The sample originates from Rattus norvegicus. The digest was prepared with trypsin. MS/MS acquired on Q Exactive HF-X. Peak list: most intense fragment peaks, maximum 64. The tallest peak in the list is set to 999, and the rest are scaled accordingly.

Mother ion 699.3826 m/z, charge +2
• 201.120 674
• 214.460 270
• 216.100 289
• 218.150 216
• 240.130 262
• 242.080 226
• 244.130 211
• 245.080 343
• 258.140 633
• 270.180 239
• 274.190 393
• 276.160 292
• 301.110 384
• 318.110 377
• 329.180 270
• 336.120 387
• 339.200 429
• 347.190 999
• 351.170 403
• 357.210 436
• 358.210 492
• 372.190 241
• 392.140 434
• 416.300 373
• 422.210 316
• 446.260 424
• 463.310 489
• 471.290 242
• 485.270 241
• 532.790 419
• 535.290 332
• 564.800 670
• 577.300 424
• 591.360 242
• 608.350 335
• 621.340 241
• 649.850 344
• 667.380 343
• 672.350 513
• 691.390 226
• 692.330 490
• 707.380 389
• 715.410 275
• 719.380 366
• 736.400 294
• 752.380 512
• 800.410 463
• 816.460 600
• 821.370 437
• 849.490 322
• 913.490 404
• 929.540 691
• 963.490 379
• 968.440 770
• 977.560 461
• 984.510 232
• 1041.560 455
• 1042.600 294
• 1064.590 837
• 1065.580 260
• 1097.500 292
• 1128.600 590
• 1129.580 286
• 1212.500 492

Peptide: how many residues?
Peptide length = 14 residues.

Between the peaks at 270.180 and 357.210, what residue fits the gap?
The step is 87.030; serine (S) has residue mass 87.032 and matches it.

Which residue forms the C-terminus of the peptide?
That is lysine (K).

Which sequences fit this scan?
VGISGAIQHLAGM(ox)K - confident, 99%

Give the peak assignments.
216.100 (int(SGA)); 270.180 (b3); 329.180 (int(ISGA)); 339.200 (b4-H2O); 351.170 (y3); 357.210 (b4); 358.210 (y4-CH4SO); 422.210 (y4); 471.290 (y5-CH4SO); 485.270 (b6); 535.290 (y5); 564.800 (y11^2+); 608.350 (y6-CH4SO); 621.340 (y12^2+); 649.850 (y13^2+); 667.380 (precursor-CH4SO^2+); 672.350 (y6); 800.410 (y7); 849.490 (y8-CH4SO); 913.490 (y8); 977.560 (y10-CH4SO); 984.510 (y9); 1041.560 (y10); 1064.590 (y11-CH4SO); 1128.600 (y11)

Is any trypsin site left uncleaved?
None were missed.

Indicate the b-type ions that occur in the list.
b3, b4 and b6.

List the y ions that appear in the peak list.
y3, y4, y5, y6, y7, y8, y9, y10, y11, y12 and y13.